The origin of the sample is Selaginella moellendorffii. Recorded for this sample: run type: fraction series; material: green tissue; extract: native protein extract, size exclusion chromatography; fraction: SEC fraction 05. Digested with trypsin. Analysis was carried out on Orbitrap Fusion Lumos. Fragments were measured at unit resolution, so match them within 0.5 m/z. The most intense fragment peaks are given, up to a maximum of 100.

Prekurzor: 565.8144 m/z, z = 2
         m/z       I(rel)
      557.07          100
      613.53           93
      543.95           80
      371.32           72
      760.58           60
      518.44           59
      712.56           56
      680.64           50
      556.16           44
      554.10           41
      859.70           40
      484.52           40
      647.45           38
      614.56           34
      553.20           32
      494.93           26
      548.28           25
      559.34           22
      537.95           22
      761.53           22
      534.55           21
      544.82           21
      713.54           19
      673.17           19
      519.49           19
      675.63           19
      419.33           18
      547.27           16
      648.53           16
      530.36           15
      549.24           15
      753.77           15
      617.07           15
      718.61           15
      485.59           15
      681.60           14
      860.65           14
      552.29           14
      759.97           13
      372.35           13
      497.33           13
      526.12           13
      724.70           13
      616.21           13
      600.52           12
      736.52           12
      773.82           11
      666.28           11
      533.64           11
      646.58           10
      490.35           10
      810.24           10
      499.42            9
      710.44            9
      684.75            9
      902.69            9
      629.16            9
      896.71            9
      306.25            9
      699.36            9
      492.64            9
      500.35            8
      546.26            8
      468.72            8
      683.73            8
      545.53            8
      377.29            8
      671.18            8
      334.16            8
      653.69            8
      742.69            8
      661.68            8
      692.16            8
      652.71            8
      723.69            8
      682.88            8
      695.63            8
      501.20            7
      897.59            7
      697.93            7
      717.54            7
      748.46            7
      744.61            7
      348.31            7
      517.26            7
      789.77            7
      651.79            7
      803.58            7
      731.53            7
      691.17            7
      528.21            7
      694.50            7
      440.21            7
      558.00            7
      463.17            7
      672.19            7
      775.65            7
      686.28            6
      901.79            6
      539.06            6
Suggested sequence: AAEFVEIPVR (99%)
Theoretical neutral mass: 1129.6132 Da; Intensity explained: 43%; Backbone bonds with an ion: 6 of 9; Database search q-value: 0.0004
Peak assignments:
371.32: y3 +PVR
484.52: y4 +I
613.53: y5 +E
712.56: y6 +V
859.70: y7 +F
494.93: y8 2+ +E
419.33: b4
518.44: b5 +V
647.45: b6 +E
760.58: b7 +I
694.50: y6-H2O
695.63: y6-NH3
557.07: precursor-H2O 2+
372.35: y3 isotope
485.59: y4 isotope
519.49: b5 isotope
614.56: y5 isotope
648.53: b6 isotope
713.54: y6 isotope
761.53: b7 isotope
860.65: y7 isotope